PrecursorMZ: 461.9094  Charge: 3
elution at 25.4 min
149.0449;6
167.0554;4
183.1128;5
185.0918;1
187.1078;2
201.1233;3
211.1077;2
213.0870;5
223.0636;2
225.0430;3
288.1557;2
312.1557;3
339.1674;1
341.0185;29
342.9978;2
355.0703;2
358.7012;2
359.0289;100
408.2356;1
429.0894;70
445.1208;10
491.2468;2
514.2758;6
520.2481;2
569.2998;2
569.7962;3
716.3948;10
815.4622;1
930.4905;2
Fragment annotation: 201.12 = a2, 211.11 = b2-H2O, 339.17 = b3-H2O, 358.70 = y6 2+, 408.24 = y7 2+, 491.25 = y4, 514.28 = y9 2+, 569.30 = y10-H2O 2+, 569.80 = y10-NH3 2+, 716.39 = y6, 815.46 = y7, 930.49 = y8
Proposed sequence: EVQPDVPKNTEK [0.90]
Modifications: none; Calculated monoisotopic mass: 1382.7042 Da; Matched intensity: 12%; Backbone bonds with an ion: 5 of 11; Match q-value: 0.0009; Observed mass: 1382.706 Da; Order not shown by the fragments: E1-Q3, P7-K8, N9-K12

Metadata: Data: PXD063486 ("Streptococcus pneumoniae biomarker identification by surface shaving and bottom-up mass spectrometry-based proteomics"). Sample species: Streptococcus pneumoniae. Sample details: strain: CCUG 17113; material: intact cells (surface-shaved peptides); medium: Columbia agar with 5% horse blood; time: 18 h (stationary phase); extract: trypsin surface shaving; method: Orbitrap Fusion Lumos, DDA. Enzymatic digestion was performed using trypsin.